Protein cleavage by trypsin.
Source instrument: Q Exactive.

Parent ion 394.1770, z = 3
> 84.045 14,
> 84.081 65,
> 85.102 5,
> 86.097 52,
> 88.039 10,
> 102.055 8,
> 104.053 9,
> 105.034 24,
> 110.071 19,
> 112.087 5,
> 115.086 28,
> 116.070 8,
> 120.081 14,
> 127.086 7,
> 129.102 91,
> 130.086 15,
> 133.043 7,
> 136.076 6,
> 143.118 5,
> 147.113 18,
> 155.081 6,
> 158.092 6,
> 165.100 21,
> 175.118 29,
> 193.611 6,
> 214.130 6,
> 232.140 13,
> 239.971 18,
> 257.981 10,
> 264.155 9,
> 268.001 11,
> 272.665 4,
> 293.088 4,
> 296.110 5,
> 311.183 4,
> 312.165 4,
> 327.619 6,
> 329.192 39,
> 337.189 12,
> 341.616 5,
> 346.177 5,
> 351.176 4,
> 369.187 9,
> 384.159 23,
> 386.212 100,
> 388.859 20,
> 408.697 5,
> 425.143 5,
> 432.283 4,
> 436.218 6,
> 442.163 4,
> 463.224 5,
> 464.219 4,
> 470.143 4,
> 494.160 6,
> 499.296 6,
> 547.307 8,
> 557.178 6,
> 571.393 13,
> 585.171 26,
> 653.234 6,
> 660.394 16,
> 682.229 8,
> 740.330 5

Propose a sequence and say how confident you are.
N(deam)GDHC(cam)PLGPGR 95%

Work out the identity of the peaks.
y1+	175.118
y2+	232.140
y3+	329.192
y3++	165.100
y4+	386.212
y4++	193.611
y5+	499.296
b4+	425.143
b5+	585.171
b5++	293.088
b6+	682.229
b6++	341.616
y1-NH3+	158.092
y2-H2O+	214.130
y3-H2O+	311.183
y3-NH3+	312.165
y4-NH3+	369.187
a1+	88.039
a5+	557.178
GDHC(cam) internal	470.143
immonium L/I	86.097
immonium H	110.071
immonium R-NH3	112.087
immonium C(cam)	133.043

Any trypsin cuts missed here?
None were missed.